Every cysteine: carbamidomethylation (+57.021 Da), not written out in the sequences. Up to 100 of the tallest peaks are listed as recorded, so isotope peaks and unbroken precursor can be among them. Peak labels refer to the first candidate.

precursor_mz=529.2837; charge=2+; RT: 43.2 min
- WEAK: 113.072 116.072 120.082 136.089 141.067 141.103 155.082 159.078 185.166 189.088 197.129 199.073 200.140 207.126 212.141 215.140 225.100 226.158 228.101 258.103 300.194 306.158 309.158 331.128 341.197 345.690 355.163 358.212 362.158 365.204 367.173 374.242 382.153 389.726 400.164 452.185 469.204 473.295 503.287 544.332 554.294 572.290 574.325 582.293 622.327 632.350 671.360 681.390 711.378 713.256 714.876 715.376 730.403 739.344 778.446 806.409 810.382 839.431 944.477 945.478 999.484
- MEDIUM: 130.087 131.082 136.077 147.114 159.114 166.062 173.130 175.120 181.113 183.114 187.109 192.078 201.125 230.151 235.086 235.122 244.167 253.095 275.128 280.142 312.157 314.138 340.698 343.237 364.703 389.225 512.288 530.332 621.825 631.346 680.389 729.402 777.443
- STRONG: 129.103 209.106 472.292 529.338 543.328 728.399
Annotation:
147.11	y1
374.24	y3
503.29	y4
574.33	y5
631.35	y6
728.40	y7
364.70	y7²⁺
944.48	y9
201.13	b2
129.10	y1-H2O
130.09	y1-NH3
711.38	y7-NH3
839.43	y8-H2O
183.11	b2-H2O
312.16	b3-H2O
173.13	a2
314.14	internal-SEP
355.16	internal-EPGA
582.29	internal-PGAENI
365.20	y7²⁺ isotope
632.35	y6 isotope
729.40	y7 isotope
730.40	y7 2nd isotope
945.48	y9 isotope
Matches:
#1 LSEPGAENIK - near certain
Bonds covered: 8 of 9
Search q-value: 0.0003
From protein: ATP synthase subunit gamma (732965, Q1HPX4)
Protein positions: 118-127
Protein's organism: Bombyx mori
Measured neutral mass: 1056.553 Da
Probable co-eluting peptide: AHASLSGADPHAPLSR, charge 3, m/z 529.61; its peaks: y1 175.12, b2 209.11, b3 280.14, b4 367.17, y4 472.29, y5 543.33, y6 680.39, y7 777.44, b9 810.38

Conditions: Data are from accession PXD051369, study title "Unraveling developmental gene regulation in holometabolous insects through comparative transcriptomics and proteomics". The sample analysed here came from Bombyx mori. Digested with trypsin. MS/MS on Orbitrap Exploris 480, fragmentation by HCD.